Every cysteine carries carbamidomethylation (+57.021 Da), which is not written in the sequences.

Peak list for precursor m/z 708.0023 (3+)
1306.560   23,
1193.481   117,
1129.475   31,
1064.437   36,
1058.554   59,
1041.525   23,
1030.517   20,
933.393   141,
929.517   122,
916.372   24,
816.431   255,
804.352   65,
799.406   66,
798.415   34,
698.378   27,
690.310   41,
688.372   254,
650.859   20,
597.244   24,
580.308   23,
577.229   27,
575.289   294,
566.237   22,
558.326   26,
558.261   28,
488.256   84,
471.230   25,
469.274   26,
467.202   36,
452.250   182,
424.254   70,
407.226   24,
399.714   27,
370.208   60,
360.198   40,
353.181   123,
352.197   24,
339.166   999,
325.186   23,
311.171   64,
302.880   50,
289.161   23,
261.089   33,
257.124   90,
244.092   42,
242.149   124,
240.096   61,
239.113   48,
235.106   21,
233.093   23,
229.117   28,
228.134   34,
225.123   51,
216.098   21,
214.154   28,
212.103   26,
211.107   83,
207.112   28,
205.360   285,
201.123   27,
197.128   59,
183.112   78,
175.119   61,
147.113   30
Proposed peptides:
  KM(ox)EGDLNEMEIQLSQANR 0.99
Modifications: oxidation on M2
Elemental formula: C85H144N26O33S2
Precursor error: +0.9 ppm
Observed mass: 2120.985 Da
Stretches of unproven order: K1-D5
Fragment assignments: 575.289 -> y5+ | 816.431 -> y7+ | 688.372 -> y6+ | 933.393 -> b8+ | 929.517 -> y8+ | 1193.481 -> b10+ | 488.256 -> y4+ | 799.406 -> y7-NH3+ | 804.352 -> b7+ | 175.119 -> y1+ | 1058.554 -> y9+ | 690.310 -> b6+ | 360.198 -> y3+ | 1064.437 -> b9+ | 467.202 -> b8++ | 798.415 -> y7-H2O+ | 1129.475 -> b10-CH4SO+ | 558.261 -> y5-NH3+ | 399.714 -> y7-H2O++ | 577.229 -> b5+ | 471.230 -> y4-NH3+ | 916.372 -> b8-NH3+ | 597.244 -> b10++ | 1306.560 -> b11+ | 289.161 -> y2+ | 1041.525 -> y9-NH3+

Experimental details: The sample under study is from Mus musculus. Sample details: genotype: wild type; treatment: IgG control pull-down. Digestion was done with trypsin. Precursors were fragmented using HCD; instrument: Q Exactive.